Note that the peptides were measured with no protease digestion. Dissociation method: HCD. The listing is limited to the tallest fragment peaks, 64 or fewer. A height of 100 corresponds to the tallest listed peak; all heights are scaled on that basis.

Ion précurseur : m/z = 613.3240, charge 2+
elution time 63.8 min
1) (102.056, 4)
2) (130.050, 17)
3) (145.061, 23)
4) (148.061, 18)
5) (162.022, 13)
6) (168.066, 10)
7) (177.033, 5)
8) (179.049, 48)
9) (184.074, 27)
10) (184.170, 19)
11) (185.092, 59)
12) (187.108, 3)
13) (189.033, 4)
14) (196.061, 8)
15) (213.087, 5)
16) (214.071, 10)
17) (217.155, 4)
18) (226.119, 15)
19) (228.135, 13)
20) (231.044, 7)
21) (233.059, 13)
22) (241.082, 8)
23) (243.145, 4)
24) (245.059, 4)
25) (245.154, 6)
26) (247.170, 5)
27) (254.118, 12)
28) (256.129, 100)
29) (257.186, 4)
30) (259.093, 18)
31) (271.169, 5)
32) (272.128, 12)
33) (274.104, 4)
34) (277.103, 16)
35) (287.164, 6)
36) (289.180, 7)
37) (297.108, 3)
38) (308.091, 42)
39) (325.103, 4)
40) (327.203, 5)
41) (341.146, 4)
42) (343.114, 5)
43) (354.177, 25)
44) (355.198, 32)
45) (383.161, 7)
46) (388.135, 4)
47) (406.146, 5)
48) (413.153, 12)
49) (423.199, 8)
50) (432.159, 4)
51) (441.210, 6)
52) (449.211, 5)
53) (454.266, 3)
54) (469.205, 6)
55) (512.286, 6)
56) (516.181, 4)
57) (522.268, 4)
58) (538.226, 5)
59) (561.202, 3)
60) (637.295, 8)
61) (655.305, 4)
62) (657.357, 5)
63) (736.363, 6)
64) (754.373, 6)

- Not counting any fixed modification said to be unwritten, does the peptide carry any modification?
  Yes, it carries acetylation on the N-terminus.

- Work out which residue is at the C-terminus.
  Valine (V).

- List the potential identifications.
  1) [Acetyl]-AAAVVDPQQSVV (99%)

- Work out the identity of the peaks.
  185.092  b2
217.155  y2
228.135  a3
256.129  b3
327.203  a4
341.146  internal DPQ
354.177  internal PQQ
355.198  b4
441.210  internal PQQS
454.266  b5
469.205  internal DPQQ
657.357  y6
754.373  y7-18

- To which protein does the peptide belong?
  Perilipin-2 (Plin2, P43883), residues 2 to 13.